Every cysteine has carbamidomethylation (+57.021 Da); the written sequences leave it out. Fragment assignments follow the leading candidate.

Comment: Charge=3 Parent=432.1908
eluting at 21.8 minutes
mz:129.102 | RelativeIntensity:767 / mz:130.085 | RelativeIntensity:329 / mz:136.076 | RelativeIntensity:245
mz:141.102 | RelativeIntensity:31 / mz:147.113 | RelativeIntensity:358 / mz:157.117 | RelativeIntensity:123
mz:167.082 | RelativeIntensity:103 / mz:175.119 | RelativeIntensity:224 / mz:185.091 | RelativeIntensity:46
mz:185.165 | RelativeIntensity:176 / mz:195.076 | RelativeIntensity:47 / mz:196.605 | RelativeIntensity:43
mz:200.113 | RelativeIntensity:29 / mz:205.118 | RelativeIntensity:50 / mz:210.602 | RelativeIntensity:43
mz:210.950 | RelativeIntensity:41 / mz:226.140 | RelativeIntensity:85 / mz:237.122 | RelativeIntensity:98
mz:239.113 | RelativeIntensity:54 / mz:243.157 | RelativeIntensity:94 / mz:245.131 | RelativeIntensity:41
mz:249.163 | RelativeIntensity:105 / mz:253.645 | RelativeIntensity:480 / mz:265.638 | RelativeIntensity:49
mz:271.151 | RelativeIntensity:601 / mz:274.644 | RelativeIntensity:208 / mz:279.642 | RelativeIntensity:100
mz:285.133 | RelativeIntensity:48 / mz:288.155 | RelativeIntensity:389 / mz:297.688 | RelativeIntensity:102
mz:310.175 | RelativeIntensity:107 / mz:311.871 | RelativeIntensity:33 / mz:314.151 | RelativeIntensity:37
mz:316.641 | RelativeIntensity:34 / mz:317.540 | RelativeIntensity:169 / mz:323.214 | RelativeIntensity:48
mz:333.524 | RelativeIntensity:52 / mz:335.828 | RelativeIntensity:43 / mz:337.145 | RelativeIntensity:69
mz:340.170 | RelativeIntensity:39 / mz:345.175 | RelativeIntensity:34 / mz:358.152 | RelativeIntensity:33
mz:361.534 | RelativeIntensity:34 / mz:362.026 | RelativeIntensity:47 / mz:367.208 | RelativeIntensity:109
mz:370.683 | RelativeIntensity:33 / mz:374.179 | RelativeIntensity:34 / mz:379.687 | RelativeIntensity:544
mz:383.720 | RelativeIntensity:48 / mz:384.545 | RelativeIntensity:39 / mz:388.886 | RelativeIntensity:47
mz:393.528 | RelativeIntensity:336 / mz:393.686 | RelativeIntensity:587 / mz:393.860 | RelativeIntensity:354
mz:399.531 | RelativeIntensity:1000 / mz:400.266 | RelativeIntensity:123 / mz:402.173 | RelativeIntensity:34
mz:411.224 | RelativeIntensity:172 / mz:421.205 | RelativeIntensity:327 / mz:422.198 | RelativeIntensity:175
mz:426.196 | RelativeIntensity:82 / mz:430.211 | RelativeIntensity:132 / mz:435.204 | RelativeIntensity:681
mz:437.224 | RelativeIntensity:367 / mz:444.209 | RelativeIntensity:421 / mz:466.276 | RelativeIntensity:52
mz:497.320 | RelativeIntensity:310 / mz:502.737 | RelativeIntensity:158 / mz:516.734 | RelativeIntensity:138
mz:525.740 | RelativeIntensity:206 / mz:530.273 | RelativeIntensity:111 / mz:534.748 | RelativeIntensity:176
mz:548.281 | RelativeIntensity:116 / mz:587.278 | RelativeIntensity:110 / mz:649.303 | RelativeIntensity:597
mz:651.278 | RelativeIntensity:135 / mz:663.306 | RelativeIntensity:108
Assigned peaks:
129.10 → y1-H2O+
130.09 → y1-NH3+
136.08 → Y immonium
147.11 → y1+
239.11 → internal HT
243.16 → a2+
265.64 → y4-H2O++
271.15 → b2+
274.64 → y4++
310.18 → y2+
393.69 → b7-H3PO4++
399.53 → parent-H3PO4+++
402.17 → internal HTY
411.22 → y3+
437.22 → b4-H3PO4+
444.21 → b8-H3PO4++
525.74 → b9-H3PO4++
530.27 → y4-H2O+
548.28 → y4+
649.30 → b6-H3PO4+
663.31 → y5+
Match: RNPS[Phospho]PDHTYK (0.99)
Explained intensity: 47% | Cleavages seen: 6 of 9 | Protein match: U2 small nuclear ribonucleoprotein auxiliary factor 35 kDa subunit-related protein 1 (ZRSR2P1, Q15695) | Precursor neutral mass: 1293.551 Da | Order taken from the database: R1-N2, P3-P5

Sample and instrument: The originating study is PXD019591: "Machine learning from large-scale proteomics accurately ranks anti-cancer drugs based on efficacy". Species: Homo sapiens. Sample conditions: material: cancer cell line. Cleavage enzyme: trypsin. Acquisition was done on Q Exactive Plus.